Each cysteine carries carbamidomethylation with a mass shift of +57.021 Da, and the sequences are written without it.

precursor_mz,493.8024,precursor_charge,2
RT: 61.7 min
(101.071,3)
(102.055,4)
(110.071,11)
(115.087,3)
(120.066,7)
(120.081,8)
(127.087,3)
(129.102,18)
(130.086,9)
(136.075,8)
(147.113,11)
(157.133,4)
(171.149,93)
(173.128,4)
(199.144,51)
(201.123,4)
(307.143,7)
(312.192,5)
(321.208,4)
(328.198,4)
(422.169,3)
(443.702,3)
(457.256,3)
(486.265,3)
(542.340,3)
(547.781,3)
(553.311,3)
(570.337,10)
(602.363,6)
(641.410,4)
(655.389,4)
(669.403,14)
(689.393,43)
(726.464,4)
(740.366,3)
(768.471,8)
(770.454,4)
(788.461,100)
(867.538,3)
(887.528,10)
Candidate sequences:
#1 VVVSNRLVT	confident, 99%
Mods: none
Molecular formula: C43H79N13O13
Calculated monoisotopic mass: 985.5920 Da
Mass error: -1.8 ppm
Bonds covered: 7 of 8
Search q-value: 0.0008
Protein's organism: Homo sapiens
Precursor neutral mass: 985.590 Da
Cleavage: one end was not made by the enzyme
Peak assignments: 120.066 y1 | 602.363 y5 | 689.393 y6 | 788.461 y7 | 887.528 y8 | 199.144 b2 | 655.389 b6 | 328.198 b6^2+ | 768.471 b7 | 867.538 b8 | 102.055 y1-18 | 201.123 y2-18 | 770.454 y7-18 | 171.149 a2

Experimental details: Species sampled: Homo sapiens. Recorded for this sample: material: brain; extract: sarkosyl-insoluble fraction; method: label-free LC-MS/MS, Q Exactive Plus. Digestion of the proteins employed trypsin. Fragmentation = HCD.